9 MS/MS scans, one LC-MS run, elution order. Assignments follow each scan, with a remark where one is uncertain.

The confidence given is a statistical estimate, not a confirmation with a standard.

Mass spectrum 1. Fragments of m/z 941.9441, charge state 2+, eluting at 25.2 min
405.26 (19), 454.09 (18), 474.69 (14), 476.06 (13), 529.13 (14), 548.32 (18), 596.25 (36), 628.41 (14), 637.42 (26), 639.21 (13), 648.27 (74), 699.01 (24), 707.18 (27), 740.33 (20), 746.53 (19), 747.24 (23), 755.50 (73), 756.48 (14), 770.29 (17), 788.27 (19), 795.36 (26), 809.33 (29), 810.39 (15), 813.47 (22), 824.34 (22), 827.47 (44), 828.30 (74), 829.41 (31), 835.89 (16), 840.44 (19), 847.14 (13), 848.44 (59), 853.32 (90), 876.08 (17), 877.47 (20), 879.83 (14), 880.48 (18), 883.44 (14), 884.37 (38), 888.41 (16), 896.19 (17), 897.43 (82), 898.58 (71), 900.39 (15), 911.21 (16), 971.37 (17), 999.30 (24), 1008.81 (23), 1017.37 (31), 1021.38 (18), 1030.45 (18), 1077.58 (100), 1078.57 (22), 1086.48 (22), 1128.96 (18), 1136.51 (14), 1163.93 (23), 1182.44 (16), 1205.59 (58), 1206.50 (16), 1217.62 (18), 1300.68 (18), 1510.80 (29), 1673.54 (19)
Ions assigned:
y4: 405.26
y7 +TAA: 648.27
y8 +V: 747.24
y9 +T: 848.44
y12 +GTA: 1077.58
y14 +GA: 1205.59
y17 +TGM(ox): 1510.80
y20^2 +GTV: 884.37
b13: 1136.51
b9-18: 788.27
b12-18: 1017.37
b14-18: 1217.62
y12 M+1: 1078.57
y14 M+1: 1206.50
Possible identities:
#1 DGTVTGM(ox)GAGTATVTAASGNK (prob. 99%)

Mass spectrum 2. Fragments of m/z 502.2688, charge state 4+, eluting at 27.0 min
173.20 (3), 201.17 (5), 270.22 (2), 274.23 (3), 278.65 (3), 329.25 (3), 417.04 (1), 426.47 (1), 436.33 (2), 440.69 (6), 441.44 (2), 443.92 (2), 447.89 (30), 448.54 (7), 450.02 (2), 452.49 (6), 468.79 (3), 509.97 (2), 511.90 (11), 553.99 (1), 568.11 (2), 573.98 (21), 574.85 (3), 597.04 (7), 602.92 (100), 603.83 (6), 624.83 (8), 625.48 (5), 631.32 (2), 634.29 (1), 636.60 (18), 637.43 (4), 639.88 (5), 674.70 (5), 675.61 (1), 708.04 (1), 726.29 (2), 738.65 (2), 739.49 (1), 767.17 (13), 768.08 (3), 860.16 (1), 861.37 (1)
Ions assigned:
y3 +PGR: 329.25
y5^2 +VK: 278.65
y11^2: 624.83
y12^2 +V: 674.70
y14^2 +GQ: 767.17
y14^3: 511.90
y15^3 +W: 573.98
y17^3 +TS: 636.60
b2 +VT: 201.17
a2: 173.20
a6: 631.32
y16^3 or b11-18^2: 602.92
Possible identities:
#1 VTSWGQVTEHPVEVKPGR (prob. 99%)

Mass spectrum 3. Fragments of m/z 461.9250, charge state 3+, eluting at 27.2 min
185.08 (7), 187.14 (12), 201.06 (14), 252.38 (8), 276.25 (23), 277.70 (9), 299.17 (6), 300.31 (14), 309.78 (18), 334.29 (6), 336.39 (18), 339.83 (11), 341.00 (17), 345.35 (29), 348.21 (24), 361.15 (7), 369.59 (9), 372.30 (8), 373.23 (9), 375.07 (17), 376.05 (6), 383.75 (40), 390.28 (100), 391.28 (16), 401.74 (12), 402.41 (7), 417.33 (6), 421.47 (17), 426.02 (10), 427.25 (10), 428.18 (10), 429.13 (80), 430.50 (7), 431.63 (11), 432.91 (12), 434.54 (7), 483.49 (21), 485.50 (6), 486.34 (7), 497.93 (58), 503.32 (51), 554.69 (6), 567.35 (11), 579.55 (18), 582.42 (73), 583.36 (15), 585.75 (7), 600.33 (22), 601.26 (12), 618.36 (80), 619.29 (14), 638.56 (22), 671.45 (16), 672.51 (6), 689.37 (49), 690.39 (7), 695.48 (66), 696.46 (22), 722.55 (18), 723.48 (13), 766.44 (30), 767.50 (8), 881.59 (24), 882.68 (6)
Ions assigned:
y2 +TR: 276.25
y3 +N: 390.28
y4 +L: 503.32
y4^2: 252.38
y5 +D: 618.36
y5^2: 309.78
y6 +A: 689.37
y6^2: 345.35
y7^2 +L: 401.74
b5: 582.42
b6 +L: 695.48
b6^2: 348.21
b7 +A: 766.44
b7^2: 383.75
b8 +D: 881.59
b9^2 +L: 497.93
y3-18: 372.30
y3-17: 373.23
y4-17: 486.34
y5-18: 600.33
y6-18: 671.45
y3 M+1: 391.28
b5 M+1: 583.36
y5 M+1: 619.29
y6-18 M+1: 672.51
y6 M+1: 690.39
b6 M+1: 696.46
b7 M+1: 767.50
b8 M+1: 882.68
Possible identities:
#1 KPQEVLADLNTR (prob. 99%)

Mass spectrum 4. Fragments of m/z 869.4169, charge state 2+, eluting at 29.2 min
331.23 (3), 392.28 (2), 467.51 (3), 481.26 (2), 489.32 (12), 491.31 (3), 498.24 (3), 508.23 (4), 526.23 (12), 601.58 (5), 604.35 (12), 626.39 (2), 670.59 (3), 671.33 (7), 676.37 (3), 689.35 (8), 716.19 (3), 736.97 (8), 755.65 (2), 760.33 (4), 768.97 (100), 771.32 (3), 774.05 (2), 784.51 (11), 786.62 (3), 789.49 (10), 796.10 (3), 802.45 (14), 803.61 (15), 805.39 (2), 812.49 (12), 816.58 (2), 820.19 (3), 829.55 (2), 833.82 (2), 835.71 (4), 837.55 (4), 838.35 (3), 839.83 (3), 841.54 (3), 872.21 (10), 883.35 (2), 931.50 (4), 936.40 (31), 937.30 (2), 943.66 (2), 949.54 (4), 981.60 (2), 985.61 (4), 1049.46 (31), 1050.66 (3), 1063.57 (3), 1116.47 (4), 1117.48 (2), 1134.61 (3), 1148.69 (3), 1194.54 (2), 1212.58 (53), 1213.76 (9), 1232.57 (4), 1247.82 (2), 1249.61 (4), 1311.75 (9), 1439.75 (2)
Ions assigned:
y3 +GVR: 331.23
y5 +GT: 489.32
y6 +D: 604.35
y8 +NA: 789.49
y9 +M(ox): 936.40
y10 +I: 1049.46
y11 +Y: 1212.58
y12 +V: 1311.75
y13 +Q: 1439.75
y14^2 +P: 768.97
y15^2 +S: 812.49
b6: 526.23
b7 +Y: 689.35
b8 +I: 802.45
b9 +M(ox): 949.54
b10 +N: 1063.57
b11 +A: 1134.61
b12 +D: 1249.61
y8-18: 771.32
y11-18: 1194.54
y15-18^2: 803.61
b6-18: 508.23
b7-18: 671.33
b8-18: 784.51
b9-18: 931.50
b11-18: 1116.47
b12-17: 1232.57
a6: 498.24
y9 M+1: 937.30
y10 M+1: 1050.66
y11 M+1: 1213.76
Possible identities:
#1 GGSPQVYIM(ox)NADGTGVR (prob. 99%)

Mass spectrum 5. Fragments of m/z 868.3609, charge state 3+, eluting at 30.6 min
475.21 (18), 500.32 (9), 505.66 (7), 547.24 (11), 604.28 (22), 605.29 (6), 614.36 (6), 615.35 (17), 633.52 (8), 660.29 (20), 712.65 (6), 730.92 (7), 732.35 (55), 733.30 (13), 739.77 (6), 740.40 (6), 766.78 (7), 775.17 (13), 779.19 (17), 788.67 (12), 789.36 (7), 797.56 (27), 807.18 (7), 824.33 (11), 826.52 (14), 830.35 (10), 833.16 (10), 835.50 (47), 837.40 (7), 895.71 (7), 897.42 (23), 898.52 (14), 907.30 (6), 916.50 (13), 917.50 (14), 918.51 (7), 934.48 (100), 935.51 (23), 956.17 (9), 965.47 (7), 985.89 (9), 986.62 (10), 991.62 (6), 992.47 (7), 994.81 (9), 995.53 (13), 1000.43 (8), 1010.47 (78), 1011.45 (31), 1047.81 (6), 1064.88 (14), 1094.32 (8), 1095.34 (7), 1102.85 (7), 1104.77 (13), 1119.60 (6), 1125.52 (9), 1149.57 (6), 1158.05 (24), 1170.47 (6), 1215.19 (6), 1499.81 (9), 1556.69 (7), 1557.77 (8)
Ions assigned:
y4: 475.21
y5 +E: 604.28
y7 +GA: 732.35
y9 +SD: 934.48
y15^2: 739.77
y16^2 +D: 797.56
y20^2: 994.81
b5: 500.32
b6 +D: 615.35
b9 +PNA: 897.42
b10 +I: 1010.47
b11 +D: 1125.52
b16: 1556.69
b16^2: 779.19
b17^2 +L: 835.50
b21^2: 1000.43
b22^2 +E: 1064.88
b24^2 +DA: 1158.05
b25^2 +N: 1215.19
y8-17: 830.35
y9-18: 916.50
y9-17: 917.50
y15-18^2: 730.92
b10-18: 992.47
b20-18^2: 956.17
b21-18^2: 991.62
b17-18^2 or b8: 826.52
y5 M+1: 605.29
y7 M+1: 733.30
b9 M+1: 898.52
y9-17 M+1: 918.51
y9 M+1: 935.51
b10 M+1: 1011.45
b16 M+1: 1557.77
Possible identities:
#1 DPGETDPNAIDSDGDGLSDGAEDANR (prob. 99%)

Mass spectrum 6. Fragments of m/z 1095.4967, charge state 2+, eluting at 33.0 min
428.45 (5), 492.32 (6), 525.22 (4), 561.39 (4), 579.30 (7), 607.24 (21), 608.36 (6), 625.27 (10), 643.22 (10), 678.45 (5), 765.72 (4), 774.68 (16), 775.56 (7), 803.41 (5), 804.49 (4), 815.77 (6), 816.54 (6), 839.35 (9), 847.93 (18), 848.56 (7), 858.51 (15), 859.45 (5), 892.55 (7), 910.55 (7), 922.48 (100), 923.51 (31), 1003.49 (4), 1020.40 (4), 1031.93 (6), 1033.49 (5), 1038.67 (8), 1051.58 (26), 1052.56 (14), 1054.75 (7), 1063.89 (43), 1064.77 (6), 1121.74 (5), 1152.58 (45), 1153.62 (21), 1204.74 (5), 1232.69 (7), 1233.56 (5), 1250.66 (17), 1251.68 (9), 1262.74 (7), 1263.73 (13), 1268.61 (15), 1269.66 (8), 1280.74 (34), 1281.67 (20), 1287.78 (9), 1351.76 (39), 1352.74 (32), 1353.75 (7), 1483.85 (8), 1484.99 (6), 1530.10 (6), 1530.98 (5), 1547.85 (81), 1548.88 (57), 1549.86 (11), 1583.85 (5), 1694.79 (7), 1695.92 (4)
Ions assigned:
y4: 492.32
y5 +D: 607.24
y6 +A: 678.45
y8 +PF: 922.48
y9 +E: 1051.58
y10 +T: 1152.58
y11 +Q: 1280.74
y12 +A: 1351.76
y14 +PV: 1547.85
y14^2: 774.68
y15 +M(ox): 1694.79
y15^2: 847.93
b6: 643.22
b8 +PV: 839.35
b9 +A: 910.55
b10 +Q: 1038.67
b12 +TE: 1268.61
b15 +PFA: 1583.85
y9-18: 1033.49
y11-18: 1262.74
y11-17: 1263.73
b6-18: 625.27
b9-18: 892.55
b10-18: 1020.40
b11-18: 1121.74
b12-18: 1250.66
y5 M+1: 608.36
y8 M+1: 923.51
y9 M+1: 1052.56
y10 M+1: 1153.62
b12-18 M+1: 1251.68
b12 M+1: 1269.66
y11 M+1: 1281.67
y12 M+1: 1352.74
y14 M+1: 1548.88
y15 M+1: 1695.92
Possible identities:
#1 GSTSYM(ox)PVAQTEPFADVM(ox)AR (prob. 99%)

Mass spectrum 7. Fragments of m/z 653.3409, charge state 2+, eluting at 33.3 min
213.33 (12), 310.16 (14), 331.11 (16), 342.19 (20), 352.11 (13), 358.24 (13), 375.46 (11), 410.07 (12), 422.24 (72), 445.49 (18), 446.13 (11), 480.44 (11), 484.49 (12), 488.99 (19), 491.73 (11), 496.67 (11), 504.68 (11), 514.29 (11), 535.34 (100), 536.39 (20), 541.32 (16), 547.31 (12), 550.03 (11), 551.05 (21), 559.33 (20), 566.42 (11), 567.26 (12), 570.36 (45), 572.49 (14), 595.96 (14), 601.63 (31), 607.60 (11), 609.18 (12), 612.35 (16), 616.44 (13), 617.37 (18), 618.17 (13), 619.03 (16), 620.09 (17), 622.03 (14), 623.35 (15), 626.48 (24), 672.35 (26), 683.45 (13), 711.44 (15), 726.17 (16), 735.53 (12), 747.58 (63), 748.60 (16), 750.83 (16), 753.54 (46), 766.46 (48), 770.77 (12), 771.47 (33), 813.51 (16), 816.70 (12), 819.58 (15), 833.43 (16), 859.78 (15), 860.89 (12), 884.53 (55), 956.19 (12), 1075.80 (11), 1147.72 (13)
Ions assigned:
y3 +M(ox)QK: 422.24
y4 +L: 535.34
y6 +LV: 747.58
y10: 1147.72
b4: 331.11
b5 +D: 446.13
b6 +L: 559.33
b7 +L: 672.35
b8 +V: 771.47
b9 +L: 884.53
y5-18: 616.44
y5-17: 617.37
b6-18: 541.32
y4 M+1: 536.39
y6 M+1: 748.60
Possible identities:
#1 ASGDDLLVLM(ox)QK (prob. 90%)

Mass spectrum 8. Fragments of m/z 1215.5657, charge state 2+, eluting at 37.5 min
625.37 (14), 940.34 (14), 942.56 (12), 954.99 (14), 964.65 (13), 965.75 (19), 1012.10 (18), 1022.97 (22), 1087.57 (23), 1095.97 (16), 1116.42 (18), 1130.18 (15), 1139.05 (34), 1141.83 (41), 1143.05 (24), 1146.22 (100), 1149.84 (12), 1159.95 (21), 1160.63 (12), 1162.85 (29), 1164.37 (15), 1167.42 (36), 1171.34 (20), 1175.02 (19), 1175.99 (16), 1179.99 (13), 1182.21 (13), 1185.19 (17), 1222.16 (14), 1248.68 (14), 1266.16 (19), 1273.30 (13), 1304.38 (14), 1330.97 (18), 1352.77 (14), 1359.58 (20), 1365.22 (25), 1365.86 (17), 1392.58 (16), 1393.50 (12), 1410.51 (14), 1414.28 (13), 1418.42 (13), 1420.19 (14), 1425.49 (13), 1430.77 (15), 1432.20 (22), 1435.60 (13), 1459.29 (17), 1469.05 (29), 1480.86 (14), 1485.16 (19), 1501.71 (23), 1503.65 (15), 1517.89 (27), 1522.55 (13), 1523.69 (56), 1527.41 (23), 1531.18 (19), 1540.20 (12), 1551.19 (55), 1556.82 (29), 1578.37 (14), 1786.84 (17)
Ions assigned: no ion series assigned
Possible identities: none found

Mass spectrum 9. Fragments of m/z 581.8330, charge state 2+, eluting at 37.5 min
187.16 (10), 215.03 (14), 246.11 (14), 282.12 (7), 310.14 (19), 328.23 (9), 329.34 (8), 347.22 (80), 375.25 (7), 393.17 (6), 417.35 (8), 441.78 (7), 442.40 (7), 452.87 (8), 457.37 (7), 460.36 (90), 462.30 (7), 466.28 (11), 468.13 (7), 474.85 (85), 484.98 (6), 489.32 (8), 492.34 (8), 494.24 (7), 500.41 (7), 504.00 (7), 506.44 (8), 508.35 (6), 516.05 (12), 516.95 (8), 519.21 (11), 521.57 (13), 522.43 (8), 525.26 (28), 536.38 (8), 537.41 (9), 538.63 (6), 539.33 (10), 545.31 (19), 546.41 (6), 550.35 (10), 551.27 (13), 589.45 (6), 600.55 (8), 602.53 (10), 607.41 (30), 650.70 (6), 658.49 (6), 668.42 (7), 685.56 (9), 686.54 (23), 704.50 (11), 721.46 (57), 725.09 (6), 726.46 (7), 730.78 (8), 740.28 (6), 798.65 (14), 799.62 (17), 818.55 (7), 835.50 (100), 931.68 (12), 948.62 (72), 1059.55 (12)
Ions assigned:
y2 +AR: 246.11
y3 +T: 347.22
y4 +L: 460.36
y5 +F: 607.41
y6 +N: 721.46
y7 +N: 835.50
y8 +L: 948.62
y8^2: 474.85
y9^2 +T: 525.26
b3 +LTL: 328.23
y5-18: 589.45
y7-17: 818.55
b5-17: 539.33
a2: 187.16
Possible identities:
#1 LTLNNFLTAR (prob. 99%)

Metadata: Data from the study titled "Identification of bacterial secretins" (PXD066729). Sample details: organism: Microcoleus autumnalis (Phormidium autumnale); material: cell envelope. Proteins were proteolysed with trypsin. Data were collected with CID fragmentation on LTQ Orbitrap Elite. Low-resolution MS/MS; allow 0.5 m/z on fragment masses.